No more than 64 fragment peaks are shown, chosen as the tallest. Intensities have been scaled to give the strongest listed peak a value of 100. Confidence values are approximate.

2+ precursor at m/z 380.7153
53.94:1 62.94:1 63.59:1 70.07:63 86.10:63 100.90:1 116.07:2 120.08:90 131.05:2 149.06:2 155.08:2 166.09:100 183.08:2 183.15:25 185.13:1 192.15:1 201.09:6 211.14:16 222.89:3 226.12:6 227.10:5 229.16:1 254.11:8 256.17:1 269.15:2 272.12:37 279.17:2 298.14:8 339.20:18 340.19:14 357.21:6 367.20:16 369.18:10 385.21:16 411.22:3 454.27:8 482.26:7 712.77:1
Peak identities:
y1 166.09
y2 279.17
b2 201.09
b3 272.12
b4 385.21
b5 482.26
b2-H2O 183.08
b3-H2O 254.11
b4-H2O 367.20
a4 357.21
a5 454.27
internal-LP-CO 183.15
internal-AL 185.13
internal-LP 211.14
internal-AAL 256.17
immonium P 70.07
immonium L/I 86.10
immonium F 120.08
Peptide call: EAALPLF
Probability: 95%
Mods: none
Elemental formula: C37H57N7O10
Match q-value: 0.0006

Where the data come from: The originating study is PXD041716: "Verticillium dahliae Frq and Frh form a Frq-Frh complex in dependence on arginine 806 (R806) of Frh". The material is from Verticillium dahliae JR2. Sample details: strain: JR2; material: mycelium; medium: simulated xylem medium; time: 2 days; extract: GFP pull-down eluate. The digesting enzyme was trypsin. Note that the instrument was Q Exactive HF. The peak lists were processed by MaxQuant, which moves fragments of known charge to their 1+ m/z.